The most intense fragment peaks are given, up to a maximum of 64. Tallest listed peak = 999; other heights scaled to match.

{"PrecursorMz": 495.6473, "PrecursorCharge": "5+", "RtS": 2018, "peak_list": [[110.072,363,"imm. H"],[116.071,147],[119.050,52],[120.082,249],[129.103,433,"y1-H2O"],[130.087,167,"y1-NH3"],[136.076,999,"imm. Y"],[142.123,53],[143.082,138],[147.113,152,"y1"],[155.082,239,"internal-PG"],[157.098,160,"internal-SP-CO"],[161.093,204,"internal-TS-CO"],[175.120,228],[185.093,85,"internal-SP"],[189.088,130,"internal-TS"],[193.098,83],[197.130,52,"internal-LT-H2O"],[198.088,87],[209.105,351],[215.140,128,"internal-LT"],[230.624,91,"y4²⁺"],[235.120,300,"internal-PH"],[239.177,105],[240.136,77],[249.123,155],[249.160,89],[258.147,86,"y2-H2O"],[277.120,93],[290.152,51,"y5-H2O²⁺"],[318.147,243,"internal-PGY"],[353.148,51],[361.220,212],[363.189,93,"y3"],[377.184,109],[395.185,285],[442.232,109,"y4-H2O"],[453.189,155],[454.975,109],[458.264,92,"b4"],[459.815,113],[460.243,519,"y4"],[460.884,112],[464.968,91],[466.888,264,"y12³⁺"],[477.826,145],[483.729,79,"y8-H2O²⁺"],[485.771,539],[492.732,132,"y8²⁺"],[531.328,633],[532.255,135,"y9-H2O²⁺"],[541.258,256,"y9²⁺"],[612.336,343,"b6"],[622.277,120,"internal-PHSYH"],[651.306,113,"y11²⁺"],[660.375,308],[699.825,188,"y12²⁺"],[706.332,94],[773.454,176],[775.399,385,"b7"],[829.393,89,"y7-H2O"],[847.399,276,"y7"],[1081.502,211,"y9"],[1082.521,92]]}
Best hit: KIESPGYLTSPGYPHSYHPSEK
Match probability: 0.99
Modified residues: none
Monoisotopic mass: 2473.1914 Da
Mass error: +3.5 ppm
Backbone bonds with an ion: 11 of 21
Precursor neutral mass: 2473.200 Da
Order not shown by the fragments: K1-S4, P5-G6, L8-S10, G12-Y13, S16-H18, S20-E21

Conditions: Organism of origin: Homo sapiens. The experiment used HCD for fragmentation.